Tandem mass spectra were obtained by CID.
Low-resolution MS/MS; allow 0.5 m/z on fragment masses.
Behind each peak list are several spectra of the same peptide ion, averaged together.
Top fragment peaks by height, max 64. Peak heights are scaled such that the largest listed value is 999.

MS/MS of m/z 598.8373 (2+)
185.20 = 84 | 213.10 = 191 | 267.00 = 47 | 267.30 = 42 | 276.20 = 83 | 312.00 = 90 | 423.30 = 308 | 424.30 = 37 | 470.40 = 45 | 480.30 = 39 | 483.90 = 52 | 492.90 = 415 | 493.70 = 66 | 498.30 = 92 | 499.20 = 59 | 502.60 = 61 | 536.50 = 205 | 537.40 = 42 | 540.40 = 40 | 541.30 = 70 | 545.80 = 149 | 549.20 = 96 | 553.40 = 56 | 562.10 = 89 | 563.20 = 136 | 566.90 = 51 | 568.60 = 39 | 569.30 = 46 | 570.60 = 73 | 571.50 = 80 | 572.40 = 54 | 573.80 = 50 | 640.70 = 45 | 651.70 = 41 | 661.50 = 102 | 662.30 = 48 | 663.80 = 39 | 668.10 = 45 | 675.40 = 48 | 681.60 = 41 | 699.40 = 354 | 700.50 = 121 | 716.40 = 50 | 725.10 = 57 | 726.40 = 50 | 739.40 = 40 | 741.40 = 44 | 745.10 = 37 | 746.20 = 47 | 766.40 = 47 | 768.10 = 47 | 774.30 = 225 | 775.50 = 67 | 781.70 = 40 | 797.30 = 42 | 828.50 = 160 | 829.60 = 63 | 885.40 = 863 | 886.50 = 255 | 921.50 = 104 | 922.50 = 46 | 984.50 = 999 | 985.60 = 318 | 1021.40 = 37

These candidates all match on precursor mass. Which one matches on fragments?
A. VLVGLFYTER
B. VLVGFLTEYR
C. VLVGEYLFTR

Best fit: C

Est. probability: 99%
Labelled peaks:
- y8, 984.50
- y7, 885.40
- y8(2+), 492.90
- y5, 699.40
- y8+i, 985.60
- y3, 423.30
- y7+i, 886.50
- b7, 774.30
- y4, 536.50
- b2, 213.10
- y6, 828.50
- y5+i, 700.50
- b8, 921.50
- b6, 661.50
- y9(2+), 549.20
- b5, 498.30
- b3, 312.00
- a2, 185.20
- y2, 276.20
- y6+i, 829.60
- b8+i, 922.50
- y4+i, 537.40
- b5-H2O, 480.30
- y3+i, 424.30